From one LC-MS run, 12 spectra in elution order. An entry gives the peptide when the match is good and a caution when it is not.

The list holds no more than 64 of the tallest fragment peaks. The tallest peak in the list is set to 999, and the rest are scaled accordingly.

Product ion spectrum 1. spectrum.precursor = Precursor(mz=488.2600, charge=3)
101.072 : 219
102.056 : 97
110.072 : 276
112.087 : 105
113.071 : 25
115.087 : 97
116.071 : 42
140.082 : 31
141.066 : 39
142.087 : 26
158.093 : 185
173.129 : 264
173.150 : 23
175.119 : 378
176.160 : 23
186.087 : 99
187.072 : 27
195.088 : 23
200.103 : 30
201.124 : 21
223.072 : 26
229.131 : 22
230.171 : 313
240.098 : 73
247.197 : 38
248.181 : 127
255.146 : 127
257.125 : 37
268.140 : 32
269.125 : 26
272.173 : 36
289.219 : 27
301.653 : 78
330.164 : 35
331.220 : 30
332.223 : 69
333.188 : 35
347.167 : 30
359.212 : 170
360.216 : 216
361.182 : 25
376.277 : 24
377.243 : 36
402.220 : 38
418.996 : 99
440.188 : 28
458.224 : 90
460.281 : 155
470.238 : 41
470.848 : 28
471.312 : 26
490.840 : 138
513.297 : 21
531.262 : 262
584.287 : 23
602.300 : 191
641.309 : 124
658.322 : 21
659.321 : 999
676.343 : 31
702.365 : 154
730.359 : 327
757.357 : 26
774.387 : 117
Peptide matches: no peptide assigned

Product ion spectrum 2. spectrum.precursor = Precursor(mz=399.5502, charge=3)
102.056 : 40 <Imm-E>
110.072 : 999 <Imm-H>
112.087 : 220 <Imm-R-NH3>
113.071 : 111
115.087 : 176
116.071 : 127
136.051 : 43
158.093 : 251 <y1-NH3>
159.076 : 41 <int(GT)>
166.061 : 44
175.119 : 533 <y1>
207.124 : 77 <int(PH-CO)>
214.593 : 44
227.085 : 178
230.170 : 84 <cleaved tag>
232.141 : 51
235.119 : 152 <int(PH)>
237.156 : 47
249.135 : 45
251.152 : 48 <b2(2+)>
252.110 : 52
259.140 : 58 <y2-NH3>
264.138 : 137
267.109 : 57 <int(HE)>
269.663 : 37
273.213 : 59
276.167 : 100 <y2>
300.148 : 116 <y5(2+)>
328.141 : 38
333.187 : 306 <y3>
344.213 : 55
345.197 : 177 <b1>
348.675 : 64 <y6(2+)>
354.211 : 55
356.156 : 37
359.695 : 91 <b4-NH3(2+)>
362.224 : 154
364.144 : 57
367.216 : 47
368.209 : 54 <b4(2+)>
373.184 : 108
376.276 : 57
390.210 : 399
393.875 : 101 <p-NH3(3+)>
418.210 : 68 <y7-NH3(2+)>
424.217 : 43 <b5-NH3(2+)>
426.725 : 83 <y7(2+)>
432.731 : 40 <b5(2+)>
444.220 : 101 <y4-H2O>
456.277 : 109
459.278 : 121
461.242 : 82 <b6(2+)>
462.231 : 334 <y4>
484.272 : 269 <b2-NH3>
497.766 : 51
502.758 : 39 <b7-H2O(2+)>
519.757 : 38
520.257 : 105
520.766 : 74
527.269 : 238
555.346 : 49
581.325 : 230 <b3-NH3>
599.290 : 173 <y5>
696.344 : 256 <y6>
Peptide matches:
* (tmt)-DRPHEGTR - highly likely, 90%
Mods: a TMT 6/10/11-plex tag on the N-terminus; Bond coverage: 7 of 7

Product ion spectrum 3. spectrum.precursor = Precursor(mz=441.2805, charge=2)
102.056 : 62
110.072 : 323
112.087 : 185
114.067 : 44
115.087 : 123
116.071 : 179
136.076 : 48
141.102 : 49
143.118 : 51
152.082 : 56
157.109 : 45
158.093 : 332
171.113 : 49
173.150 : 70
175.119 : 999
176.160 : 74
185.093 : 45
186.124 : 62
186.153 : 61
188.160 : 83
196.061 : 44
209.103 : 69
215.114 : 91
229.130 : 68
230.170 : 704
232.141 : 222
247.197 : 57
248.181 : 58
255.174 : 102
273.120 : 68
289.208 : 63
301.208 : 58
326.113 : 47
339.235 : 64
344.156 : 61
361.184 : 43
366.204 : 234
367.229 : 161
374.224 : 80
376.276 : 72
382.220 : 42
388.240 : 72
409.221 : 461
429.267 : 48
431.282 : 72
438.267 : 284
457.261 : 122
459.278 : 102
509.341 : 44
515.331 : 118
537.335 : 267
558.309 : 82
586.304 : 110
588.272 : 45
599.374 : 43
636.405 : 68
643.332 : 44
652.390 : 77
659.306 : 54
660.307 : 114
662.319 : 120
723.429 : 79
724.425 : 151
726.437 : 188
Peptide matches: no confident match

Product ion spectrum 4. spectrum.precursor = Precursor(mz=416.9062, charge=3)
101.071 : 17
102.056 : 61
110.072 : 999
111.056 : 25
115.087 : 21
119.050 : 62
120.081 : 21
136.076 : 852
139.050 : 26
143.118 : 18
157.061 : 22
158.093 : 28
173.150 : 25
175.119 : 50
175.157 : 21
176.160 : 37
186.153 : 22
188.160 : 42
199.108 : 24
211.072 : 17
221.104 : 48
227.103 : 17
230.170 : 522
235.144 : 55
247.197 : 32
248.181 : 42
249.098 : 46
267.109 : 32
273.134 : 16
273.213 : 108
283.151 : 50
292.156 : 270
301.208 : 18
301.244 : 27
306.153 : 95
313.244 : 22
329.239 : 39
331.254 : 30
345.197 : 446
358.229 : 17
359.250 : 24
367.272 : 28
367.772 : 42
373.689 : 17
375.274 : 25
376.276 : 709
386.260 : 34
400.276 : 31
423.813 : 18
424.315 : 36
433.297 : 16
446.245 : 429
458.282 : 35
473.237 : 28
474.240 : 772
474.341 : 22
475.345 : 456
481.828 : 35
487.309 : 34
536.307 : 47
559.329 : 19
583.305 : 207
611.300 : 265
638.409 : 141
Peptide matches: not identified

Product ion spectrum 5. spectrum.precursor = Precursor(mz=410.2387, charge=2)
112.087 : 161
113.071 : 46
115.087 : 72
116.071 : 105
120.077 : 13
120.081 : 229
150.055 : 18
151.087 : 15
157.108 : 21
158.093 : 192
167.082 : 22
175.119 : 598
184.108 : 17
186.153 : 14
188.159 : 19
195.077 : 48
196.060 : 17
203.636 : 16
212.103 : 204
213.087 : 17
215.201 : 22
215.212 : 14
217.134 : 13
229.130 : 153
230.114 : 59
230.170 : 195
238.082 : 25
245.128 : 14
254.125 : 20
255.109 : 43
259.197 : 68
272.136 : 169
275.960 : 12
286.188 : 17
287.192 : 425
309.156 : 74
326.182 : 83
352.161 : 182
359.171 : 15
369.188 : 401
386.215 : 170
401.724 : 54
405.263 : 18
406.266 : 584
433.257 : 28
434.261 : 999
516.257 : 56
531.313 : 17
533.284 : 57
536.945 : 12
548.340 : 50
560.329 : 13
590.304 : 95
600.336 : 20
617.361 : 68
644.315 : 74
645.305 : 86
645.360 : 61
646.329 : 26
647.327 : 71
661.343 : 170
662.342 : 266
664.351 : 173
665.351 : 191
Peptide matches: unknown

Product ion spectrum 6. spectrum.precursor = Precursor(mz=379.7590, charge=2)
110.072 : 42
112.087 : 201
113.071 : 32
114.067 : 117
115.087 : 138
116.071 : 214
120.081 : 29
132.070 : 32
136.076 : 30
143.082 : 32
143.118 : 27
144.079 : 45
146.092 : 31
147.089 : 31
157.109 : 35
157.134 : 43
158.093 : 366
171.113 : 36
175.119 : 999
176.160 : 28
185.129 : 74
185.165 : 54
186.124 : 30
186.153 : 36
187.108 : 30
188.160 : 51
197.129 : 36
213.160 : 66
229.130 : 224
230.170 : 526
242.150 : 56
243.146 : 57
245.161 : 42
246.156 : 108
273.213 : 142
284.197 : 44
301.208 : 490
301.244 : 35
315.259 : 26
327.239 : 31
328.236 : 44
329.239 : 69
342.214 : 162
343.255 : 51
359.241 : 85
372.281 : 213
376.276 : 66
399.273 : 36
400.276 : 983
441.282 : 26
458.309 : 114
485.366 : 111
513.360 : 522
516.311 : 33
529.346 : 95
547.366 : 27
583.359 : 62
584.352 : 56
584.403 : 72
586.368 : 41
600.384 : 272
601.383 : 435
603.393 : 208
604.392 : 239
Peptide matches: none found

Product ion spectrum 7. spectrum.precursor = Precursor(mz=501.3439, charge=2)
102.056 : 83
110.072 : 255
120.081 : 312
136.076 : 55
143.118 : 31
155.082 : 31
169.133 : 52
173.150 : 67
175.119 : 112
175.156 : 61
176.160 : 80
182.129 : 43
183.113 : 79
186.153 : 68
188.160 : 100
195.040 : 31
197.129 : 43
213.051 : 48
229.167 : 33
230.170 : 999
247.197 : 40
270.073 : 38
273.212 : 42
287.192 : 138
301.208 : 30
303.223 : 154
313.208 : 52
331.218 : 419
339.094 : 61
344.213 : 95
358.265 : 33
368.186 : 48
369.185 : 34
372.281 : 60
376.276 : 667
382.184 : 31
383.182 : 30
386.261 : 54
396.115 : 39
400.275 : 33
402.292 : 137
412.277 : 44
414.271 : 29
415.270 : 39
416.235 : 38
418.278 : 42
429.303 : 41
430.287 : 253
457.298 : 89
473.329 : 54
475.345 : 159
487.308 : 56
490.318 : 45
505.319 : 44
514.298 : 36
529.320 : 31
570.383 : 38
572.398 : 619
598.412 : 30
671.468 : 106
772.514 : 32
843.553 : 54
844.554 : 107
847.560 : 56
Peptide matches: none found

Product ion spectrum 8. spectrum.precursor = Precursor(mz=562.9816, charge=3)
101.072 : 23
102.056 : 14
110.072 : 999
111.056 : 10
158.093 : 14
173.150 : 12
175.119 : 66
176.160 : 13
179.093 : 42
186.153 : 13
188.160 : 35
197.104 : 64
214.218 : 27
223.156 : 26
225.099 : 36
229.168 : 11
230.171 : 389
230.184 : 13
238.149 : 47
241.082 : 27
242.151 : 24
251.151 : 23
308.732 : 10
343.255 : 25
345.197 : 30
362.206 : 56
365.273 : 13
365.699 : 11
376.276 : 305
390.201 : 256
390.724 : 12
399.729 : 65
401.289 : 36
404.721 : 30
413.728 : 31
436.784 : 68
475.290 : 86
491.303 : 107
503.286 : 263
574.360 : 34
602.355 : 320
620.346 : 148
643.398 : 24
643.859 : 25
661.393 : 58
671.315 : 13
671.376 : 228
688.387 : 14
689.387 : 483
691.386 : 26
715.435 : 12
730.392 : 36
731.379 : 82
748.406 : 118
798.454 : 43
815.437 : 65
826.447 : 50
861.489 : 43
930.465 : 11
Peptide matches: not identified

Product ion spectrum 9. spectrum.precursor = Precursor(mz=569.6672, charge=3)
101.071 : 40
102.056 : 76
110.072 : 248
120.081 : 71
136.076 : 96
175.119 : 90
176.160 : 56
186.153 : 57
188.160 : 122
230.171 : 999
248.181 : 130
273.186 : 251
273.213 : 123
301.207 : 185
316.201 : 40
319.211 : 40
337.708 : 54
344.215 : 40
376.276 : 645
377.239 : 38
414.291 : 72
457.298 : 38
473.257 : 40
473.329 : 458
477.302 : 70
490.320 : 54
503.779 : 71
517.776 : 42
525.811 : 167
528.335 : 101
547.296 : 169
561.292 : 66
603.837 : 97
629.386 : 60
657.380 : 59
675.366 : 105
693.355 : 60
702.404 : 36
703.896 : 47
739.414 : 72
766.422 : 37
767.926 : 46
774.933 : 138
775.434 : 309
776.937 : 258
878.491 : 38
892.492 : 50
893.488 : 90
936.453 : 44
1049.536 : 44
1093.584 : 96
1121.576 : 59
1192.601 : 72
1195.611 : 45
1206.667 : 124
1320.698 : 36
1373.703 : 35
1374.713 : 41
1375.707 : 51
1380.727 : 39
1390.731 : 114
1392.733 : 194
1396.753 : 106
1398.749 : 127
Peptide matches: not identified

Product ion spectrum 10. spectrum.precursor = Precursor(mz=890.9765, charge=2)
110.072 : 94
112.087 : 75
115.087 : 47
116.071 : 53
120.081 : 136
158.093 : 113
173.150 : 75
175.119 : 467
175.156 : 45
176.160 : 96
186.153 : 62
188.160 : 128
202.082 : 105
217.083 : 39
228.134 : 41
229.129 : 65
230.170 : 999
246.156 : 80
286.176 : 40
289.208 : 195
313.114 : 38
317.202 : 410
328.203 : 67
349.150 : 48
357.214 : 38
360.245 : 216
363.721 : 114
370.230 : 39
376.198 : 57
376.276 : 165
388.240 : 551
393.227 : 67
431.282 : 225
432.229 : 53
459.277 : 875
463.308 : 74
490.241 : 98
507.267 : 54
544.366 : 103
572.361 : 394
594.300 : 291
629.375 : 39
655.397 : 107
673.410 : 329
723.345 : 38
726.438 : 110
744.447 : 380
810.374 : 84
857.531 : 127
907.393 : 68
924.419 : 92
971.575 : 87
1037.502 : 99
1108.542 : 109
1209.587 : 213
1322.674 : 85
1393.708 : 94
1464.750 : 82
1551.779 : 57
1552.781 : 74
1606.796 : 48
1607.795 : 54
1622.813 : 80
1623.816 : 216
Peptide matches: unassigned

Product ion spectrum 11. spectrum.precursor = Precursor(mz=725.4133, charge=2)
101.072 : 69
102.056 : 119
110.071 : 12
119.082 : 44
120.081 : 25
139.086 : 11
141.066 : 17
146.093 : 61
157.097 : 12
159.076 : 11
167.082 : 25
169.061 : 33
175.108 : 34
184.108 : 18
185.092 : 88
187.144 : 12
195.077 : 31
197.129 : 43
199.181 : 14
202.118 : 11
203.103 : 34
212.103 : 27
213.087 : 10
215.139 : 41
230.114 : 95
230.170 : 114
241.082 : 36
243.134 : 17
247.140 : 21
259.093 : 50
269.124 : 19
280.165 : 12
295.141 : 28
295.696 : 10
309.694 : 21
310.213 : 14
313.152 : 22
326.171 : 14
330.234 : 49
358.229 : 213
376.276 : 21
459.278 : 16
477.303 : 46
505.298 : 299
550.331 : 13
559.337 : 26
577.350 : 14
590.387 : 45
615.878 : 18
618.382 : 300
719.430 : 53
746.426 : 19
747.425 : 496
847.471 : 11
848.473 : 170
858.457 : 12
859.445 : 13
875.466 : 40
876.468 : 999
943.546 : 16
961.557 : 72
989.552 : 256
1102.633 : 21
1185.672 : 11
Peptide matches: no confident match

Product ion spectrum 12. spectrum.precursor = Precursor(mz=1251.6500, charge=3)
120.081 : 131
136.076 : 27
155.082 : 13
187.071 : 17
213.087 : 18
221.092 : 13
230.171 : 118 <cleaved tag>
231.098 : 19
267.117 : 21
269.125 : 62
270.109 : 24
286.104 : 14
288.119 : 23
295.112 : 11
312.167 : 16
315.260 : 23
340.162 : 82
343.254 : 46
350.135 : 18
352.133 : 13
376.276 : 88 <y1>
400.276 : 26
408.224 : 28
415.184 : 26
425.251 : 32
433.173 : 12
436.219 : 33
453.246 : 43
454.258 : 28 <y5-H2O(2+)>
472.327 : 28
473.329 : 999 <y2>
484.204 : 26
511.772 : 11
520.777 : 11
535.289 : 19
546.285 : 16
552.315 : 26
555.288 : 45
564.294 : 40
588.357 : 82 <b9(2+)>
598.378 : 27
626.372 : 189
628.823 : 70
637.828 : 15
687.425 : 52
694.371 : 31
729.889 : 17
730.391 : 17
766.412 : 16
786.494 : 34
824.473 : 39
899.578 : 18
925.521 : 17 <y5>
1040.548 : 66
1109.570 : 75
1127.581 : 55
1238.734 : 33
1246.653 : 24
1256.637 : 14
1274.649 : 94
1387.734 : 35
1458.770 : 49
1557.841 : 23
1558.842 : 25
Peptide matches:
* (tmt)-HGPSLLRNAC(cam)HSGRADPETAVIVC(cam)HWEPK(tmt) - about even, 60%
* other - about even, 40%

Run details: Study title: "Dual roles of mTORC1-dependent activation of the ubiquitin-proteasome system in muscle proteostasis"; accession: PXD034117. Origin (species): Mus musculus. Experimental condition: material: skeletal muscle. The peptides come from proteins digested with trypsin. The instrument in this experiment was Q Exactive HF.